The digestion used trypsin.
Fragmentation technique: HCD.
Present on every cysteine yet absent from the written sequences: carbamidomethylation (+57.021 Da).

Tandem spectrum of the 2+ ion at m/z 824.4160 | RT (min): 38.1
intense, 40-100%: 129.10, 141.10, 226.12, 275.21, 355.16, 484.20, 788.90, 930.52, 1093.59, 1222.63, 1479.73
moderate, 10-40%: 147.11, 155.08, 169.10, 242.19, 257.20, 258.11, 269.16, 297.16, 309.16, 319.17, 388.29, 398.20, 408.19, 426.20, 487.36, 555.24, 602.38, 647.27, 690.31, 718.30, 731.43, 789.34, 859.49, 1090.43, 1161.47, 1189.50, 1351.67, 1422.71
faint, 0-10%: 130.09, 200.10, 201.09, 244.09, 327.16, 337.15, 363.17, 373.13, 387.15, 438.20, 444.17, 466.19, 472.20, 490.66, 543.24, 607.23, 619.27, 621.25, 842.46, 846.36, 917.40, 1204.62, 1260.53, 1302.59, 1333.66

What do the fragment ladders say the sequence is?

The precursor has m/z 824.4160 and charge 2+, which gives a neutral mass of 1646.817 Da.

y-ion series, C-terminus onward, starting at 19.018 (water plus a proton):
y1 147.11: +128.09 = K
y2 275.21: +128.10 = K
y3 388.29: +113.08 = L/I
y4 487.36: +99.07 = V
y5 602.38: +115.02 = D
y6 731.43: +129.05 = a gap consistent with E
y7 859.49: +128.06 = Q
y8 930.52: +71.03 = A
y9 1093.59: +163.07 = Y
y10 1222.63: +129.04 = E
y11 1351.67: +129.04 = E
y12 1422.71: +71.04 = A
y13 1479.73: +57.02 = G
Gap from the last y ion to MH+: 168.09 = a gap (could be A + P, in either order)

b series from the N-terminal end, starting value H+ (1.007):
b2 169.10: +168.09 = a gap (could be A + P, in either order)
b3 226.12: +57.02 = G
b4 297.16: +71.04 = A
b5 426.20: +129.04 = E
b6 555.24: +129.04 = E
b7 718.30: +163.06 = Y
b8 789.34: +71.04 = A
b9 917.40: +128.06 = Q
b11 1161.47: +244.07 = a gap (could be D + E, or M(+15.99) + P, in either order)
b12 1260.53: +99.06 = V
Subtract the last b ion from the whole peptide (MH+, less water): 369.28 = a stretch that the mass alone does not identify

The steps fix [168.09]GAEEYAQ[129.05]DVLKK, where a mass stands for residues that they leave open. L = Leu or Ile.

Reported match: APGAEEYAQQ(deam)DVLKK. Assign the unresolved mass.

Gap 168.09 -> AP (168.090)
Gap 129.05 -> Q(deam) (129.043)
The whole peptide comes to 1646.815 Da, against 1646.817 measured.

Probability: 99%
Fragment assignments: 129.10 = y1-H2O+ | 130.09 = y1-NH3+ | 141.10 = a2+ | 147.11 = y1+ | 155.08 = int PG | 169.10 = b2+ | 200.10 = int AQ | 201.09 = int AE | 226.12 = b3+ | 242.19 = int LK | 257.20 = y2-H2O+ | 258.11 = int QQ(deam) | 269.16 = a4+ | 275.21 = y2+ | 297.16 = b4+ | 355.16 = int PGAE | 363.17 = int YAQ | 373.13 = int QQ(deam)D | 387.15 = int GAEE | 388.29 = y3+ | 398.20 = a5+ | 408.19 = b5-H2O+ | 426.20 = b5+ | 444.17 = int AQQ(deam)D | 472.20 = int QQ(deam)DV | 484.20 = int PGAEE | 487.36 = y4+ | 555.24 = b6+ | 602.38 = y5+ | 647.27 = int PGAEEY | 690.31 = a7+ | 718.30 = b7+ | 731.43 = y6+ | 788.90 = y14++ | 789.34 = b8+ | 842.46 = y7-NH3+ | 859.49 = y7+ | 917.40 = b9+ | 930.52 = y8+ | 1093.59 = y9+ | 1161.47 = b11+ | 1204.62 = y10-H2O+ | 1222.63 = y10+ | 1260.53 = b12+ | 1333.66 = y11-H2O+ | 1351.67 = y11+ | 1422.71 = y12+ | 1479.73 = y13+